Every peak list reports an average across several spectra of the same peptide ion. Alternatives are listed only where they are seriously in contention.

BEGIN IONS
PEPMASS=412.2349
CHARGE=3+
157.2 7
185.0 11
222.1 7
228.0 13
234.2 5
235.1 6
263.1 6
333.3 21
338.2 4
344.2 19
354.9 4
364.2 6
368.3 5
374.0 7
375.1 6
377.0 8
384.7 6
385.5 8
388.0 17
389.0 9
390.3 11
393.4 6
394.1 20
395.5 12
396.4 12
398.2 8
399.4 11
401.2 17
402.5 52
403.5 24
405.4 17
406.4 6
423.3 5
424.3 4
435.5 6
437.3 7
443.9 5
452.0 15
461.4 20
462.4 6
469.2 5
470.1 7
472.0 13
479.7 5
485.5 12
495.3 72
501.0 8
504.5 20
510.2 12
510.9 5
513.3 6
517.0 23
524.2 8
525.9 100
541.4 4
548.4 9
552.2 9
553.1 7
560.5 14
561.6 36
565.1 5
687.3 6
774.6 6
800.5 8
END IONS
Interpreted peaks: 525.9 [y9²⁺], 561.6 [y10²⁺], 517.0 [y9-H2O²⁺], 333.3 [y3], 461.4 [y4], 344.2 [y6²⁺], 388.0 [b7²⁺], 401.2 [y7²⁺], 452.0 [b8²⁺], 548.4 [b5], 800.5 [y7], 462.4 [y4 13C], 435.5 [b4], 774.6 [b7], 687.3 [y6]
Sequence: LAIHLPEQASR (confident)
Molecular formula: C54H91N17O16
Calculated mass: 1233.6830 Da
Matched intensity: 37%
Bond coverage: 6 of 10
Source protein: Kinetochore protein mis14 (mis14, Q9P6M3)
Location: 36-46
Protein's organism: Schizosaccharomyces pombe
Residues whose order the peaks leave open: I3-H4, P6-E7, A9-R11

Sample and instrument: Organism of origin: Schizosaccharomyces pombe. The method of fragmentation was CID. Fragment tolerance: 0.5 m/z.